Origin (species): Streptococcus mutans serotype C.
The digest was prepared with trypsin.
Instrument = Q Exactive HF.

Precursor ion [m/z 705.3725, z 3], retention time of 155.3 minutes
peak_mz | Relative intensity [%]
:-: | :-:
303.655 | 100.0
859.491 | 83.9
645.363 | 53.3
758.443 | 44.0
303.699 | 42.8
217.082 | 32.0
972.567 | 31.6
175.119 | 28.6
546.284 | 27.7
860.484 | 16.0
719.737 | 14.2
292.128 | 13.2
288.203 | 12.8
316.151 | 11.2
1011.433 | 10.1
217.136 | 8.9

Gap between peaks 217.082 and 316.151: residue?
The spacing of 99.069 matches valine (V), whose residue mass is 99.068.

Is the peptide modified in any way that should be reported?
None to report.

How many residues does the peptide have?
The peptide is 18 residues long.

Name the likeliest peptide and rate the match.
* TDVYQYSATLLTLVEELR, 99%

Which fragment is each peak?
859.491 -> y7; 645.363 -> y5; 758.443 -> y6; 217.082 -> b2; 972.567 -> y8; 175.119 -> y1; 546.284 -> y4; 292.128 -> internal YQ; 288.203 -> y2; 316.151 -> b3; 1011.433 -> b9-18